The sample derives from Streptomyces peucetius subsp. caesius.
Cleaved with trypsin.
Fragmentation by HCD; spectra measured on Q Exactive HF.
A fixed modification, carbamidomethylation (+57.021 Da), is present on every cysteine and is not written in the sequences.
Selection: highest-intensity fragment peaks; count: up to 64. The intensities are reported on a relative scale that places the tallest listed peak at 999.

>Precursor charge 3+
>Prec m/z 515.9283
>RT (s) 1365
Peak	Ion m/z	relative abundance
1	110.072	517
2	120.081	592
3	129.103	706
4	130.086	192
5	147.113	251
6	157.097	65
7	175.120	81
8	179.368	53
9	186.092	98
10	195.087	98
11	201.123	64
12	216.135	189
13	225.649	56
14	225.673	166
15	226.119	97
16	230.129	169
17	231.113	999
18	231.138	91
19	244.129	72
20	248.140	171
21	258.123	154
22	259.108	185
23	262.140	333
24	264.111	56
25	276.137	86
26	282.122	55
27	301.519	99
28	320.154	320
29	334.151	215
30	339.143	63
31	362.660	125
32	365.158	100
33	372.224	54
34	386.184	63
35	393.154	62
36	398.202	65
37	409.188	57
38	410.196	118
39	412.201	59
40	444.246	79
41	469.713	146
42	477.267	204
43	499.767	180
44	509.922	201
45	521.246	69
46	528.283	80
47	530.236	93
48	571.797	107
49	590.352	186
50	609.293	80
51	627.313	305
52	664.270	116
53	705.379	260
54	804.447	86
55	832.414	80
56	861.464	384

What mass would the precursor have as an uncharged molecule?
1544.763 Da, found by subtracting 1.00728 from the m/z and multiplying the difference by 3.

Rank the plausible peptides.
  QFQSGHGVDLSKDK | 99%

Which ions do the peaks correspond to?
147.113 -> y1 | 262.140 -> y2 | 477.267 -> y4 | 590.352 -> y5 | 705.379 -> y6 | 804.447 -> y7 | 861.464 -> y8 | 499.767 -> y9^2 | 528.283 -> y10^2 | 571.797 -> y11^2 | 276.137 -> b2 | 129.103 -> y1-H2O | 130.086 -> y1-NH3 | 244.129 -> y2-H2O | 372.224 -> y3-H2O | 230.129 -> y4-H2O^2 | 627.313 -> y12-NH3^2 | 258.123 -> b2-H2O | 259.108 -> b2-NH3 | 386.184 -> b3-H2O | 530.236 -> b5-H2O | 334.151 -> b6-H2O^2 | 362.660 -> b7-H2O^2 | 412.201 -> b8-H2O^2 | 469.713 -> b9-H2O^2 | 248.140 -> a2 | 509.922 -> precursor-H2O^3 | 157.097 -> internal GV | 195.087 -> internal GH | 201.123 -> internal LS | 216.135 -> internal SK | 264.111 -> internal SGH-H2O | 282.122 -> internal SGH | 339.143 -> internal SGHG | 444.246 -> internal DLSK | 110.072 -> H immonium | 120.081 -> F immonium

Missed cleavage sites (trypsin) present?
The number of missed sites is 1: after K12.